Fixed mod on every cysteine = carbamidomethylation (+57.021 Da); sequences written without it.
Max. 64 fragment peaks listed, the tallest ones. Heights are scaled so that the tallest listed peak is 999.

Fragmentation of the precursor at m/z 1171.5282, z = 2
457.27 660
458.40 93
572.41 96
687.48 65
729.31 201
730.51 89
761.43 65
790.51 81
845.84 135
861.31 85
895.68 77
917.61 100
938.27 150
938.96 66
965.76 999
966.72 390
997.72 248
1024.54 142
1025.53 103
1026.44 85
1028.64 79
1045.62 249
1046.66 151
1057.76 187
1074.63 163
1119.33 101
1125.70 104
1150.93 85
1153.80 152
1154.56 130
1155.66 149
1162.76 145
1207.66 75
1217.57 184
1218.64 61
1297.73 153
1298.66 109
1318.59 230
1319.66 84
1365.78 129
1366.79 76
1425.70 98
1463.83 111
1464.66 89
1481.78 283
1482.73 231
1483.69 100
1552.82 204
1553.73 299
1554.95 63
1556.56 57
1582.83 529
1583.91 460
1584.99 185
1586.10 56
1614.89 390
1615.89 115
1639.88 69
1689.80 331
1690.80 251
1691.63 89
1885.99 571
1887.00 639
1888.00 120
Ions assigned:
mz,ion
457.27,y4
458.40,y4 isotope
572.41,y5
790.51,b7
845.84,y15++
861.31,b8
917.61,y8
1024.54,b9
1025.53,b9 isotope
1028.64,y9-NH3
1045.62,y9
1046.66,y9 isotope
1125.70,b10
1162.76,parent-H2O++
1217.57,y11
1218.64,y11 isotope
1297.73,b12
1298.66,b12 isotope
1318.59,y12
1319.66,y12 isotope
1425.70,b13
1463.83,y13-H2O
1464.66,y13-H2O isotope
1481.78,y13
1482.73,y13 isotope
1552.82,y14
1556.56,b14
1639.88,b15-H2O
1689.80,y15
1690.80,y15 isotope
1885.99,b17
1887.00,b17 isotope
Best match: GYMTTVHAYTGDQMTLDGPQR
Probability: 0.99
Not ruled out: none in contention
Modifications: none
Formula: C99H152N28O34S2
Monoisotopic mass: 2341.0467 Da
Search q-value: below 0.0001
Protein: Glyceraldehyde-3-phosphate dehydrogenase (gap, A0AAC9QQJ1)
Location: 174-194
Measured neutral mass: 2341.042 Da

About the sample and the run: Sampled organism(s): Eubacterium limosum. Sample details: strain: ATCC 8486; material: cells; medium: defined medium with 50 mM proline betaine; treatment: growth substrate proline betaine. The enzyme used for digestion was trypsin. Recorded on Orbitrap Fusion. Expect fragment mass errors of up to 0.5 m/z.